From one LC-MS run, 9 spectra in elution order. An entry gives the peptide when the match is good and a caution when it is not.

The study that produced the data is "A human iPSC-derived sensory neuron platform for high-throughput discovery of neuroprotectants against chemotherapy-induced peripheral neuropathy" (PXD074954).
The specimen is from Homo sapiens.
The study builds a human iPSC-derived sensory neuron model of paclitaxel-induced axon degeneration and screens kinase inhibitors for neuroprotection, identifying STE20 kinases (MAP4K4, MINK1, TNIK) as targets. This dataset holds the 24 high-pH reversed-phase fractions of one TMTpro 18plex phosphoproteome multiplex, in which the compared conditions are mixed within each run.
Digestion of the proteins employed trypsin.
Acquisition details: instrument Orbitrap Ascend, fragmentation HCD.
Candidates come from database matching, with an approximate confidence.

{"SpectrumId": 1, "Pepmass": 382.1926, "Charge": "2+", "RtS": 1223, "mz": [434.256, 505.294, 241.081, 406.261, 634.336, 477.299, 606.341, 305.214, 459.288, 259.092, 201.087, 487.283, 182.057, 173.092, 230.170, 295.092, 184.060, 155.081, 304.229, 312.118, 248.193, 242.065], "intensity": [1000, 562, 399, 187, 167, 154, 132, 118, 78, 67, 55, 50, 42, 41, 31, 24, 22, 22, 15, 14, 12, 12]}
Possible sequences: unassigned

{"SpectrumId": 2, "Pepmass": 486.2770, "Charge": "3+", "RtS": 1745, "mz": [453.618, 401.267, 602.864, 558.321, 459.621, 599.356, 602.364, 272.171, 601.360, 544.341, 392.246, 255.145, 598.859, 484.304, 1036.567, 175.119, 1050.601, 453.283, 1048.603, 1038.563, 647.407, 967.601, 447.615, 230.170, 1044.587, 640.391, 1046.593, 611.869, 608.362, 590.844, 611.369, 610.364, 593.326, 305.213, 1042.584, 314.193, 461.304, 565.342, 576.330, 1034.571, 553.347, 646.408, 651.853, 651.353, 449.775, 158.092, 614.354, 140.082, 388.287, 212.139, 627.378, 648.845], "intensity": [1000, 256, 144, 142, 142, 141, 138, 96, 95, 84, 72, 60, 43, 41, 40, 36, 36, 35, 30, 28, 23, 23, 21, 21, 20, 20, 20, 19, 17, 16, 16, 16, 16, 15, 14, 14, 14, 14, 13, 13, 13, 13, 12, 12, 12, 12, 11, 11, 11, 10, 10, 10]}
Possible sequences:
1) [TMTpro]-SPS[Phospho]PK[TMTpro]PR (95%)
Residues whose order the peaks leave open: P2-S3, P4-K5
Interpreted peaks: {"y1-NH3+": 158.092, "y1+": 175.119, "y2-NH3+": 255.145, "y2+": 272.171, "whole tag": 305.213, "b1+": 392.246, "y4++": 401.267, "p-H3PO4+++": 453.618, "a2+": 461.304, "y6-H3PO4++": 484.304, "b5-H3PO4++": 544.341, "b3-H3PO4+": 558.321, "b5++": 593.326, "y6-H3PO4+": 967.601}

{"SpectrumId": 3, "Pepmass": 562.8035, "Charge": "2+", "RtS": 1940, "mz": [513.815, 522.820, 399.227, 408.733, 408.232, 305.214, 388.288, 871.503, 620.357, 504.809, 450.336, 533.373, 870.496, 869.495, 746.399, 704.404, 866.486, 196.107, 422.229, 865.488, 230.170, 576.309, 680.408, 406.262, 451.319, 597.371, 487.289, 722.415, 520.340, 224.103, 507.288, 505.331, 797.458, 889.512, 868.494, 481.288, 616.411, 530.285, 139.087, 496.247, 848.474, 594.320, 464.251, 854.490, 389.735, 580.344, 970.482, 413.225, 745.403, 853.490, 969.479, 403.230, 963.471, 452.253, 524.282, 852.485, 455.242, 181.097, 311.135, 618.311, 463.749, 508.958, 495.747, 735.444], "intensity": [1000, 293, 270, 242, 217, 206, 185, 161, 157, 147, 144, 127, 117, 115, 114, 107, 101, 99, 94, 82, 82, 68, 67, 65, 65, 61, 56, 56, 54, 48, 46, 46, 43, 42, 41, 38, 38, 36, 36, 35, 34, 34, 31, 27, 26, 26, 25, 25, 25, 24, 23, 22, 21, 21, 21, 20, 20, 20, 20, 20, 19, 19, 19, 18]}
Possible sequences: no reliable match

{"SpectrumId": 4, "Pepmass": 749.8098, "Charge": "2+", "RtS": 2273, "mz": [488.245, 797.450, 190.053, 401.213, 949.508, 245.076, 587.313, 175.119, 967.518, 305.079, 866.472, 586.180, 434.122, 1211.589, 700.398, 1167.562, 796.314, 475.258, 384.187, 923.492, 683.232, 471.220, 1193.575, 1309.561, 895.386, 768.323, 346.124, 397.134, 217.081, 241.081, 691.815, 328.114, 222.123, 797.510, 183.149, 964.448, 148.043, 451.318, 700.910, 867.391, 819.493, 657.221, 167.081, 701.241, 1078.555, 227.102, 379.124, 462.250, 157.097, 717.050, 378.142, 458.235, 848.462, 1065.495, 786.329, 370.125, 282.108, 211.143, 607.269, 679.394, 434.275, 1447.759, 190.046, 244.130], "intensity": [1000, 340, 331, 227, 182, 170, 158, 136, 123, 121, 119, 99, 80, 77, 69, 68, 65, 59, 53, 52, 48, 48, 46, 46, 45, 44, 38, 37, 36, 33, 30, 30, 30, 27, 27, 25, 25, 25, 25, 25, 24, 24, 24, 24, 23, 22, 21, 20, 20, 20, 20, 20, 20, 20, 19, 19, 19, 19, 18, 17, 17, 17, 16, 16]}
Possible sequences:
1) [Acetyl]-M[Oxidation]DETS[Phospho]PLVSPER (99%)
Residues whose order the peaks leave open: P10-E11
Interpreted peaks: {"y1+": 175.119, "int. PL-CO": 183.149, "b1+": 190.053, "int. PL": 211.143, "int. DE-CO": 217.081, "int. PE": 227.102, "b2-CH4SO+": 241.081, "int. DE": 245.076, "b2+": 305.079, "int. DET-H2O": 328.114, "int. DET": 346.124, "b3-CH4SO+": 370.125, "int. S[Phospho]PL": 378.142, "y3-NH3+": 384.187, "y3+": 401.213, "b3+": 434.122, "y4-NH3+": 471.220, "y4+": 488.245, "y5+": 587.313, "y6+": 700.398, "b6-H3PO4+": 701.241, "y7+": 797.450, "y8-H3PO4+": 866.472, "y8+": 964.448, "y9-H3PO4+": 967.518, "y9+": 1065.495, "y11-H3PO4+": 1211.589, "y11+": 1309.561}

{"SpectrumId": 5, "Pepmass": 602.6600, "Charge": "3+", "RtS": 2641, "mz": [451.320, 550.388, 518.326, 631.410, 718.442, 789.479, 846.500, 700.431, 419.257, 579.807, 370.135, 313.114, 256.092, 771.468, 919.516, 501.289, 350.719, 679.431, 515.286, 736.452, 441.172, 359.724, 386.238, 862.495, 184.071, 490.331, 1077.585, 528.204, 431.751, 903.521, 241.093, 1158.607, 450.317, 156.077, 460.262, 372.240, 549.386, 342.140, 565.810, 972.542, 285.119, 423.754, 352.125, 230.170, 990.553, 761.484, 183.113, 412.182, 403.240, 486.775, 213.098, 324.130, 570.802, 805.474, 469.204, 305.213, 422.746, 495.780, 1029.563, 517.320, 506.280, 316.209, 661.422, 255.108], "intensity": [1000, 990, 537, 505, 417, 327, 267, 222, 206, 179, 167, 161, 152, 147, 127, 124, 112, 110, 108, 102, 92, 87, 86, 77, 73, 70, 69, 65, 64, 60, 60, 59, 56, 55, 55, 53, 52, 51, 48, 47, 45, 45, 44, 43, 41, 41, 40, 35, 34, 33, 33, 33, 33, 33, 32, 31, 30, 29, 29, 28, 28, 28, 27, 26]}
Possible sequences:
1) [TMTpro]-NVLSAGGS[Phospho]GEVK[TMTpro] (99%)
Residues whose order the peaks leave open: none
Interpreted peaks: {"whole tag": 305.213, "y4-H2O++": 359.724, "y5-H3PO4++": 403.240, "b1+": 419.257, "y6-H3PO4++": 431.751, "y1+": 451.320, "y7-H3PO4++": 460.262, "a2+": 490.331, "y8-H3PO4++": 495.780, "b2+": 518.326, "y2+": 550.388, "b3+": 631.410, "y3-H2O+": 661.422, "y3+": 679.431, "b4-H2O+": 700.431, "b4+": 718.442, "y4+": 736.452, "a5+": 761.484, "b5-H2O+": 771.468, "b5+": 789.479, "y5-H3PO4+": 805.474, "b6+": 846.500, "y6-H3PO4+": 862.495, "b7+": 903.521, "y7-H3PO4+": 919.516, "b8-H3PO4+": 972.542, "y8-H3PO4+": 990.553, "b9-H3PO4+": 1029.563, "y9-H3PO4+": 1077.585, "b10-H3PO4+": 1158.607}

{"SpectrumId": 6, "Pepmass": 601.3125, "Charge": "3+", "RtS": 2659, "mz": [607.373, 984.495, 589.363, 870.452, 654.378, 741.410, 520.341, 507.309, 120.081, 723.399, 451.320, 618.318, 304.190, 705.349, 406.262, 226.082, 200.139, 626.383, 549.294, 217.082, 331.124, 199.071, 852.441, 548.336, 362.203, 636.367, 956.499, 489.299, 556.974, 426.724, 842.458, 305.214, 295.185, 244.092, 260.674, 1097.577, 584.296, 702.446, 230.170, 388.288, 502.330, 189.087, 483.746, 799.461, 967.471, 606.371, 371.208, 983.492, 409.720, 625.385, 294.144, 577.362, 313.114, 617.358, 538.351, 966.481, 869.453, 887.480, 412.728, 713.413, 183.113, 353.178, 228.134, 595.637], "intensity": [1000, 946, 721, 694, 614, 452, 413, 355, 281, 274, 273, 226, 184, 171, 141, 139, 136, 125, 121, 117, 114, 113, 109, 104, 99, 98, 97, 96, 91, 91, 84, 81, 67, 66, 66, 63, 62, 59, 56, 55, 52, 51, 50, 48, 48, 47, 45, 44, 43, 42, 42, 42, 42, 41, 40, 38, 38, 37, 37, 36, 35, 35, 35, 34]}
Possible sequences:
1) [TMTpro]-TTFSENLSS[Phospho]K[TMTpro] (99%)
Residues whose order the peaks leave open: none
Interpreted peaks: {"imm F": 120.081, "int. SE-CO": 189.087, "int. SE-H2O": 199.071, "int. NL-CO": 200.139, "int. SE": 217.082, "int. EN-H2O": 226.082, "int. NL": 228.134, "int. EN": 244.092, "y2-H3PO4++": 260.674, "y3-H3PO4++": 304.190, "whole tag": 305.214, "int. SEN-H2O": 313.114, "int. SEN": 331.124, "y3++": 353.178, "b1+": 406.262, "y4++": 409.720, "y1+": 451.320, "b2-H2O+": 489.299, "b2+": 507.309, "y2-H3PO4+": 520.341, "p-NH3+++": 595.637, "y3-H3PO4+": 607.373, "y2+": 618.318, "a3+": 626.383, "b3-H2O+": 636.367, "b3+": 654.378, "y3+": 705.349, "a4+": 713.413, "b4-H2O+": 723.399, "b4+": 741.410, "a5+": 842.458, "b5-H2O+": 852.441, "b5+": 870.452, "a6+": 956.499, "b6-H2O+": 966.481, "b6-NH3+": 967.471, "b6+": 984.495, "b7+": 1097.577}

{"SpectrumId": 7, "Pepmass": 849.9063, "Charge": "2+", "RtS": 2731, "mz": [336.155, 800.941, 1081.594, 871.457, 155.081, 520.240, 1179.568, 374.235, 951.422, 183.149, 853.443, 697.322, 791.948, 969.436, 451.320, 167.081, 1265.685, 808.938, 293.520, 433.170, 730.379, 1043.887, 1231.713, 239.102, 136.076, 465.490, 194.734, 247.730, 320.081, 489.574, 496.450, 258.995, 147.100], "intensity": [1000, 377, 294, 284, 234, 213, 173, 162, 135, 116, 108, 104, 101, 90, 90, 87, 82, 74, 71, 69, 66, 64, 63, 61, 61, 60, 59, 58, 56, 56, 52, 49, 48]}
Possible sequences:
1) [TMTpro]-S[Phospho]PGAGSQPLPSPGY (90%)
Residues whose order the peaks leave open: S1-A4, G5-Q7, P8-L9, P10-S11, G13-Y14
Interpreted peaks: {"imm Y": 136.076, "int. PG": 155.081, "y2+": 239.102, "y3+": 336.155, "y5+": 520.240, "b4+": 697.322, "y7+": 730.379, "b7-H3PO4+": 871.457, "b7-H2O+": 951.422, "b7+": 969.436, "b9-H3PO4+": 1081.594, "b9+": 1179.568, "b11-H3PO4+": 1265.685}

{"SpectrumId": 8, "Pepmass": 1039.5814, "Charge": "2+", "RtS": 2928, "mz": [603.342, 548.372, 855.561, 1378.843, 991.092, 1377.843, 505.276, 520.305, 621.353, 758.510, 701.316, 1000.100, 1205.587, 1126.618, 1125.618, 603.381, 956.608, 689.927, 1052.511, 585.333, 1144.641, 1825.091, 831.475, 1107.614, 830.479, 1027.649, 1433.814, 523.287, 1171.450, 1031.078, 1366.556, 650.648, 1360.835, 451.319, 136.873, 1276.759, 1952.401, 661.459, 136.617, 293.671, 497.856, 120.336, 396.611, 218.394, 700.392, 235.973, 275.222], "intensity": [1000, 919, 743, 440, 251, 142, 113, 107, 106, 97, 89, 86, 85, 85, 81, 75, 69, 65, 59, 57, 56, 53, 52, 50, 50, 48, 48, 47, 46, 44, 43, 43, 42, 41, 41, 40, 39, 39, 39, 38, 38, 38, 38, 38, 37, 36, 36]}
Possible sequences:
1) [TMTpro]-SQT[Phospho]PPGVATPPIPK[TMTpro] (99%)
Residues whose order the peaks leave open: S1-Q2, P4-V7
Interpreted peaks: {"y1+": 451.319, "b2+": 520.305, "int. PPGVAT": 523.287, "y2+": 548.372, "b3-H3PO4+": 603.342, "y3+": 661.459, "b4-H3PO4+": 700.392, "b3+": 701.316, "y4+": 758.510, "y5+": 855.561, "y6+": 956.608, "y7+": 1027.649, "b9-H3PO4+": 1125.618, "b9-H3PO4+ 13C": 1126.618, "b9-H2O+": 1205.587, "y11+": 1377.843}

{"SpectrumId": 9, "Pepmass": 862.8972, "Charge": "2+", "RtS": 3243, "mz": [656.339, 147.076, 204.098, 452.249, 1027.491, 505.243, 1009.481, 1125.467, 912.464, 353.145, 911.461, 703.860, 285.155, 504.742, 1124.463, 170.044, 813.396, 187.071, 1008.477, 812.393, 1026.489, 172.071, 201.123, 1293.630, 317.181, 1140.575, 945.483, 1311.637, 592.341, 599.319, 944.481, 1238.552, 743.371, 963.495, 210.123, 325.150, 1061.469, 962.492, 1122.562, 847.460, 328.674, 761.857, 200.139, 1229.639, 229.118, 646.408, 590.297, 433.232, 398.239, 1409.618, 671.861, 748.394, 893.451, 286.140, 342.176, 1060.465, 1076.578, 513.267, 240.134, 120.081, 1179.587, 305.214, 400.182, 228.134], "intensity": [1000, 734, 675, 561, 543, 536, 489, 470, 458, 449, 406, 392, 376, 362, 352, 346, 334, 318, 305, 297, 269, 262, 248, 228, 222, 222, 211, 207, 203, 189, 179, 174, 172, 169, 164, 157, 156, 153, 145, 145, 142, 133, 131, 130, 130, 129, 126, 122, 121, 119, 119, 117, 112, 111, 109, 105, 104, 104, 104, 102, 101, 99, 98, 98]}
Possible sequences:
1) [TMTpro]-M[Oxidation]FGSS[Phospho]VDLGNLGQ (95%)
Residues whose order the peaks leave open: S5-D7, L8-N10
Interpreted peaks: {"imm F": 120.081, "y1+": 147.076, "y2-NH3+": 187.071, "y2+": 204.098, "int. LGN": 285.155, "int. DLG": 286.140, "whole tag": 305.214, "y3+": 317.181, "int. GNLG": 342.176, "int. LGNL": 398.239, "int. DLGN": 400.182, "b1+": 452.249, "b3-CH4SO+": 592.341, "b2+": 599.319, "b3+": 656.339, "b4+": 743.371, "b5-H3PO4+": 812.393, "b6-H3PO4+": 911.461, "b6-H3PO4+ 13C": 912.464, "b7-H3PO4+": 1026.489, "b7-CH4SO+": 1060.465, "b7+": 1124.463, "b7+ 13C": 1125.467}